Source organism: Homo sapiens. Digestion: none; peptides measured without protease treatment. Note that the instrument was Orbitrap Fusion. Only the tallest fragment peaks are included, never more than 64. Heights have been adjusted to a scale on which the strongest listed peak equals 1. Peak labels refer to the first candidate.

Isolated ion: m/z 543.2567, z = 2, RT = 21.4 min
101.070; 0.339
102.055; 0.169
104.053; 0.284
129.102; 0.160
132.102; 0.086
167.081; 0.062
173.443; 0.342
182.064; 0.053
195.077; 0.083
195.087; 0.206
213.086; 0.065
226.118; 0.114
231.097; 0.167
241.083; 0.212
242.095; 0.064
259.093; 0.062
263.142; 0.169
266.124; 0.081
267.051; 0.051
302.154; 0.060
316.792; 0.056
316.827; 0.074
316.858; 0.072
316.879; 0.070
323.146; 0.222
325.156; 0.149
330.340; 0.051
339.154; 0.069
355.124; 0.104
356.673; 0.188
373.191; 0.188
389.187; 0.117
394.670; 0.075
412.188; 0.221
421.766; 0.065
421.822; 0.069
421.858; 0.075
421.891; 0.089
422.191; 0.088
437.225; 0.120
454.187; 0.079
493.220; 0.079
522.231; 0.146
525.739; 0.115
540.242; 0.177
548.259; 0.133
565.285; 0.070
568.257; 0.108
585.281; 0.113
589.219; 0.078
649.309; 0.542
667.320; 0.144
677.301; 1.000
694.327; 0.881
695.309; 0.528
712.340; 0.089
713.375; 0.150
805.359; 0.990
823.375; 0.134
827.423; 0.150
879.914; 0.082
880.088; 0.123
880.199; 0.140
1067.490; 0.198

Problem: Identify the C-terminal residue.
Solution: That is leucine or isoleucine (L/I).

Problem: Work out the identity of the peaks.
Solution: 132.102 = y1+ +L; 263.142 = y2+ +M; 585.281 = y5+ +GHQ; 713.375 = y6+ +K; 827.423 = y7+ +N; 259.093 = b2+ +EE; 695.309 = b6+; 823.375 = b7+ +Q; 412.188 = b7++; 373.191 = y3-H2O+; 568.257 = y5-NH3+; 241.083 = b2-H2O+; 355.124 = b3-H2O+; 540.242 = b5-H2O+; 677.301 = b6-H2O+; 339.154 = b6-H2O++; 805.359 = b7-H2O+; 102.055 = a1+; 231.097 = a2+; 667.320 = a6+; 195.087 = GH internal; 266.124 = HQ internal; 323.146 = GHQ internal; 437.225 = NKGH internal; 454.187 = GHQM internal; 101.070 = Q immonium; 104.053 = M immonium

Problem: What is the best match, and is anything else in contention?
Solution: EENKGHQML (firm, 99%)

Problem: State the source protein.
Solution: Calcium homeostasis endoplasmic reticulum protein (CHERP, Q8IWX8), residues 841 to 849.

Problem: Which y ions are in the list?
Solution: y1, y2, y5, y6 and y7.